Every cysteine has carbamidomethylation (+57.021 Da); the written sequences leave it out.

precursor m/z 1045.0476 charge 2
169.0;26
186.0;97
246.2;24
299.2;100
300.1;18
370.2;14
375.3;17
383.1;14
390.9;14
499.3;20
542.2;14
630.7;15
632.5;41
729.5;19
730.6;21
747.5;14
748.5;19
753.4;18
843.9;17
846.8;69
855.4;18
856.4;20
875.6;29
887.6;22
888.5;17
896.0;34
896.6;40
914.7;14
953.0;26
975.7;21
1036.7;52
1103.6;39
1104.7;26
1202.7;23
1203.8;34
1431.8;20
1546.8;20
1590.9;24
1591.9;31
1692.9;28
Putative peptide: GQIVTCEVVEVKDSGLEVK
Confidence: 99%
Competing matches: none close
Mods: only the fixed ones | Molecular formula: C89H153N23O32S | Monoisotopic mass: 2088.0773 Da | Precursor mass error: +1.6 ppm | Share of listed intensity explained: 61% | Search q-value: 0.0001 | Protein's organism: Methylorubrum extorquens | Stretches of unproven order: G1-Q2, C6-V8, E10-V11, S14-L16, V18-K19
Matched peaks:
| m/z | ion |
|---|---|
| 246.2 | y2 |
| 375.3 | y3 |
| 632.5 | y6 |
| 747.5 | y7 |
| 875.6 | y8 |
| 1103.6 | y10 |
| 1202.7 | y11 |
| 1590.9 | y14 |
| 846.8 | y15^2 |
| 896.0 | y16^2 |
| 953.0 | y17^2 |
| 186.0 | b2 |
| 299.2 | b3 |
| 499.3 | b5 |
| 887.6 | b8 |
| 730.6 | y7-NH3 |
| 169.0 | b2-NH3 |
| 370.2 | a4 |
| 729.5 | y7-H2O or b13^2 |
| 1104.7 | y10 M+1 |

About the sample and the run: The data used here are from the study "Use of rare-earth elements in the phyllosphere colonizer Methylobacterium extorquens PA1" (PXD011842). The origin of the sample is Methylorubrum extorquens PA1. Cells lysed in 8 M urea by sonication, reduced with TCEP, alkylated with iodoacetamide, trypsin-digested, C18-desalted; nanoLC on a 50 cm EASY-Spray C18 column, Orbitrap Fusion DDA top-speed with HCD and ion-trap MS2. Recorded for this sample: strain: PA1; material: bacterial cells. The digestion used trypsin. MS instrument: Orbitrap Fusion | fragmentation: HCD. MS2 resolution: low (0.5 m/z tolerance).